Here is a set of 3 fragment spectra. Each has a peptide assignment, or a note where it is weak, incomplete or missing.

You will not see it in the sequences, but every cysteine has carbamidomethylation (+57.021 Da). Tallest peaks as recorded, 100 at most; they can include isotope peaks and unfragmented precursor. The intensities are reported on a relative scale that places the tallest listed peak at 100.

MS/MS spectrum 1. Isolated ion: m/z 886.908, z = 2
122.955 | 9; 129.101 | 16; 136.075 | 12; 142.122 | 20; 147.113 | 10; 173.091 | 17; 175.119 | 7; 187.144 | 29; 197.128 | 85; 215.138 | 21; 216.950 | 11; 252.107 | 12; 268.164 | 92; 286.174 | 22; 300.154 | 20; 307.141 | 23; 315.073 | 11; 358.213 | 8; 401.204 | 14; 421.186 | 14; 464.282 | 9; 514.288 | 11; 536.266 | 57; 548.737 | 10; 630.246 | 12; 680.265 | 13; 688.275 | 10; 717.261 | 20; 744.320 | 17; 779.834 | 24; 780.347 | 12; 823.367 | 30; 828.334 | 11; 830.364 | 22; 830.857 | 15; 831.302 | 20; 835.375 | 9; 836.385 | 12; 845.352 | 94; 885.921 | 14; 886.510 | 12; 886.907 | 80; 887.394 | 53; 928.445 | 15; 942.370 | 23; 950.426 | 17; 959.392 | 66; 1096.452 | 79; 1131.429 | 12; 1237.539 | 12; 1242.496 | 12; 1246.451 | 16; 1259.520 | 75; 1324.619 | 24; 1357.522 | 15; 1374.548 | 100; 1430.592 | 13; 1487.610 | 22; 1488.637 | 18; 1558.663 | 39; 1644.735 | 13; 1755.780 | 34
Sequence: no peptide assigned

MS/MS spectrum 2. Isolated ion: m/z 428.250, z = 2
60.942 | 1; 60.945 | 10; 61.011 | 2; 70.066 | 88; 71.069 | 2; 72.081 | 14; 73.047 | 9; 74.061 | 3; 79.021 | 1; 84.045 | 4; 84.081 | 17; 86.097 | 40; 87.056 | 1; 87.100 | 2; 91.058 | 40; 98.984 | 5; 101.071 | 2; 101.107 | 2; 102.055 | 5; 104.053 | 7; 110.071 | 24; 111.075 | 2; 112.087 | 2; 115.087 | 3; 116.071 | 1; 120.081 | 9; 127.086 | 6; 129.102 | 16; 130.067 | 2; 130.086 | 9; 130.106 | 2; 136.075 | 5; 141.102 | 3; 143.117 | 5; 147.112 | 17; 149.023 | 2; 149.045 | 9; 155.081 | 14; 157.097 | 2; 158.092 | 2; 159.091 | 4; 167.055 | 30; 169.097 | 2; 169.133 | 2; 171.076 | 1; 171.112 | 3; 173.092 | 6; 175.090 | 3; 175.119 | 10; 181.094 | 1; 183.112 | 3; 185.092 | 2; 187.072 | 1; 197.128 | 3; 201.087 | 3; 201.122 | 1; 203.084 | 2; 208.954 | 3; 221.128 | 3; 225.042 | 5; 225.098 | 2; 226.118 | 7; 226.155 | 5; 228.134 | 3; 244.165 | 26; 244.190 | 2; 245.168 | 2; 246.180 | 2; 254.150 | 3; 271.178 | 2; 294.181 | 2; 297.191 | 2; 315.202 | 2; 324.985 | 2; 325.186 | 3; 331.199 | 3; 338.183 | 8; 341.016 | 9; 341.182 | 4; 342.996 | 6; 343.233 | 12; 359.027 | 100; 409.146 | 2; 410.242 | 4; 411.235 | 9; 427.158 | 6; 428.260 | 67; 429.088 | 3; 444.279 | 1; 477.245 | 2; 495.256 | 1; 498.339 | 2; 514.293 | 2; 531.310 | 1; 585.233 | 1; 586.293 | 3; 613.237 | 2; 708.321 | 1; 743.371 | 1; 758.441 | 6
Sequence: PGAVSTPVK
How sure: 98%
PTMs: none | Explained intensity: 29% | Bonds covered: 8 of 8
Ion assignments:
- y1 +K, 147.11
- y2 +V, 246.18
- y3 +P, 343.23
- y4 +T, 444.28
- y5 +S, 531.31
- y8 +GAV, 758.44
- b2 +PG, 155.08
- b3 +A, 226.12
- b4 +V, 325.19
- y1-H2O, 129.10
- y1-NH3, 130.09
- b6-H2O, 495.26
- a2, 127.09
- a4, 297.19
- internal GAV, 228.13
- Imm-P, 70.07
- Imm-V, 72.08
- Imm-T, 74.06
- Imm-K-NH3, 84.08
- Imm-K, 101.11
- Imm-P 13C, 71.07
- y1-H2O 13C, 130.11

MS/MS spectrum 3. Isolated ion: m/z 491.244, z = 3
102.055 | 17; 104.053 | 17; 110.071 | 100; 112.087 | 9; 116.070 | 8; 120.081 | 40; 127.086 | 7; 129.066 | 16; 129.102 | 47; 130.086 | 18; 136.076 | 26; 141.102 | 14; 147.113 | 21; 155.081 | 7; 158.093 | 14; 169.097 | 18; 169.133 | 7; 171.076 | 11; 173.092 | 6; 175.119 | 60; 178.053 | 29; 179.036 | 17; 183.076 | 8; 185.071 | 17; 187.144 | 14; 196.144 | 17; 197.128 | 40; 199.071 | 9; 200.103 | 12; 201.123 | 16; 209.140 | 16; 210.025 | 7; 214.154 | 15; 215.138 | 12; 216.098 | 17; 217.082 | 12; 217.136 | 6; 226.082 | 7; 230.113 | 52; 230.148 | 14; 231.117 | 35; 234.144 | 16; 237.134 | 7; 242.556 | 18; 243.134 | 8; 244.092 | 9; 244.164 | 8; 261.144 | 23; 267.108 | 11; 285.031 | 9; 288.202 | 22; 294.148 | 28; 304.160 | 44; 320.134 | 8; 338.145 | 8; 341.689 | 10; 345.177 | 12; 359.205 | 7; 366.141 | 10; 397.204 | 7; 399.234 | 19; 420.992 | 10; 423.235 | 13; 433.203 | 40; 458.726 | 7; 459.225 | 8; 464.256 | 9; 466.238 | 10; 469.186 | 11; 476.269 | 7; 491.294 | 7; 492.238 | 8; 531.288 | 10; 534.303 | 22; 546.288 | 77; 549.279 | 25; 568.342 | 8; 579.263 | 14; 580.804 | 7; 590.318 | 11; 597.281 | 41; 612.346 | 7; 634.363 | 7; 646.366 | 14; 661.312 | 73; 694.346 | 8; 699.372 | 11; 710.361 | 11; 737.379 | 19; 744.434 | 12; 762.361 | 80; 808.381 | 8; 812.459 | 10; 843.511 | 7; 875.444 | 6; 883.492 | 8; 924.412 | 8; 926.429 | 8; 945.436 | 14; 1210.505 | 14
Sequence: KHEAMITDLEER
How sure: 99%
PTMs: none | Explained intensity: 37% | Bonds covered: 8 of 11 | Termini: one end was not made by the enzyme
Ion assignments:
- y1 +R, 175.12
- y2 +E, 304.16
- y3 +E, 433.20
- y4 +L, 546.29
- y5 +D, 661.31
- y6 +T, 762.36
- y7 +I, 875.44
- b4, 466.24
- b5 +M, 597.28
- b6 +I, 710.36
- b8 +TD, 926.43
- y1-NH3, 158.09
- b5-H2O, 579.26
- b7-H2O(2+), 397.20
- internal HEA-H2O, 320.13
- internal HEA, 338.15
- internal HEAM, 469.19
- Imm-E, 102.06
- Imm-M, 104.05
- Imm-H, 110.07
- Imm-R-NH3, 112.09

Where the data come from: The sample is from Rattus norvegicus. BMSCs after 24 h cyclic tensile strain lysed in IP buffer; immunoprecipitation with anti-IPO7 or IgG on Protein A/G magnetic beads; LC-MS/MS on Q Exactive with HCD fragmentation. Peptides were produced with trypsin as the protease. MS/MS acquired on Q Exactive. Fragment m/z values are singly charged equivalents where a charge could be assigned, and as recorded otherwise.